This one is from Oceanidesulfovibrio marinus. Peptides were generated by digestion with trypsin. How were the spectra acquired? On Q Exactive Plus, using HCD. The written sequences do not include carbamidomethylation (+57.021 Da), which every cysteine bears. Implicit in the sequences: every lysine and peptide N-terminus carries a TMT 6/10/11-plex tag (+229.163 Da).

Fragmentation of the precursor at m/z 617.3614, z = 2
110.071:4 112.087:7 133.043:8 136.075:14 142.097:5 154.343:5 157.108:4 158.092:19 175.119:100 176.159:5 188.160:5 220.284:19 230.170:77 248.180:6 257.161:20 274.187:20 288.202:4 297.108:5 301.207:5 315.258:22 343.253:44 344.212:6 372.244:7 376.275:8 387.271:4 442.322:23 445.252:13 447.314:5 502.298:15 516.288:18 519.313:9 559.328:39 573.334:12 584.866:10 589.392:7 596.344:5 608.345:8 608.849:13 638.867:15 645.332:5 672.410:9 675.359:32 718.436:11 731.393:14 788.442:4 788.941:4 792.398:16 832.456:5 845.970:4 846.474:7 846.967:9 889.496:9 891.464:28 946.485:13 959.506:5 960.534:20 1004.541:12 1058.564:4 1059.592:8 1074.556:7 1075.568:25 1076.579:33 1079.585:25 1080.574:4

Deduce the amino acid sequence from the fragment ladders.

Precursor (2+) at m/z 617.3614: neutral mass 1232.708 Da.

y-ion series, C-terminus onward, starting at 19.018 (water plus a proton):
y1 175.119: +156.101 = R
y2 274.187: +99.068 = V
y(n) 516.288: +242.101 = maybe N + Q; order not shown
y(n) 645.332: +129.044 = E
y(n) 792.398: +147.066 = F
y(n) 891.464: +99.066 = V
From the final y ion to the whole peptide (MH+): 342.25 = L/I with the terminal +229.16

Starting from a proton (1.007), the b series reads from the N-terminus:
b1 343.253: +342.246 = L/I with the terminal +229.16
b2 442.322: +99.069 = V
b3 589.392: +147.070 = F
b4 718.436: +129.044 = E
b6 889.496: +171.060 = maybe G + N; order not shown
b7 960.534: +71.038 = A
b8 1059.592: +99.058 = V
Gap from the last b ion to MH+ - H2O: 156.11 = R

These singly charged ions give only part of the sequence: LVFE[gap 171.060]AVR. Each L may be isoleucine.

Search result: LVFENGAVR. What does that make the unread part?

171.060: NG, 171.064 by calculation
Peptide mass: 1232.708 Da (calculated).

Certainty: 99%
Fragment assignments:
112.087  imm. R-NH3
157.108  y1-H2O
158.092  y1-NH3
175.119  y1
230.170  intact tag
257.161  y2-NH3
274.187  y2
315.258  a1
343.253  b1
442.322  b2
516.288  y5
589.392  b3
608.849  p-NH3^2+
645.332  y6
718.436  b4
792.398  y7
889.496  b6
891.464  y8
960.534  b7
1059.592  b8
Likely co-fragmented peptide: AAFPDVEVR (2+), giving b2 372.244, y4 502.298, b3 519.313, b5 731.393, b7 959.506, b8 1058.564